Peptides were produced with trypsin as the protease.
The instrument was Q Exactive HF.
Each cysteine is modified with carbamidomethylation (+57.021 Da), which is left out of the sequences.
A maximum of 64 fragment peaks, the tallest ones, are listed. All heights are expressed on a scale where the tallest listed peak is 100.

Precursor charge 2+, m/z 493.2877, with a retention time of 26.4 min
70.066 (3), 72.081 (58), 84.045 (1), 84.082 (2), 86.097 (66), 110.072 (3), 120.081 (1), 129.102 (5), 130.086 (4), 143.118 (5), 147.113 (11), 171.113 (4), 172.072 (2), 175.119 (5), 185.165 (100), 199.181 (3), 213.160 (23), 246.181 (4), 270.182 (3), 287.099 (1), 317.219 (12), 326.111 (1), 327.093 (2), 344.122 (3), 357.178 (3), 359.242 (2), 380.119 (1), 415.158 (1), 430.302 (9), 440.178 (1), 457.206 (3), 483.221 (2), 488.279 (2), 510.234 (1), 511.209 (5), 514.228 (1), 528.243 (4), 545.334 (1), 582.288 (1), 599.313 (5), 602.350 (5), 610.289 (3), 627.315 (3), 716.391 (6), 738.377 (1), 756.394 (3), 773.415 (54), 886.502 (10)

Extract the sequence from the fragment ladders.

Charge 2+ and m/z 493.2877 put the neutral mass of the precursor at 984.561 Da.

y fragments, read from the C-terminus, starting with one water and one proton (19.018):
y1 147.113: +128.095 = K
y2 246.181: +99.068 = V
y3 317.219: +71.038 = A
y4 430.302: +113.083 = L/I
y5 545.334: +115.032 = D
y6 602.350: +57.016 = G
y7 716.391: +114.041 = N
y8 773.415: +57.024 = G
y9 886.502: +113.087 = L/I
From the final y ion to the whole peptide (MH+): 99.07 = V

Beginning at a proton (1.007), read the b ions from the N-terminus:
b2 213.160: +212.153 = possibly L/I + V (order not shown)
b3 270.182: +57.022 = G

The spectrum matches VLGNGDIAVK, whose calculated mass is 984.560 Da. These steps cannot tell L from I.

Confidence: very strong, 99%
Peak assignments: y1 (147.113), y2 (246.181), y3 (317.219), y4 (430.302), y5 (545.334), y6 (602.350), y7 (716.391), y8 (773.415), y9 (886.502), b2 (213.160), b3 (270.182), y1-H2O (129.102), y1-NH3 (130.086), y8-NH3 (756.394), a2 (185.165), internal LG-CO (143.118), internal LG (171.113), internal GN (172.072), internal NGD (287.099), internal GNGD (344.122), internal GDIA (357.178), immonium V (72.081), immonium K-NH3 (84.082), immonium L/I (86.097)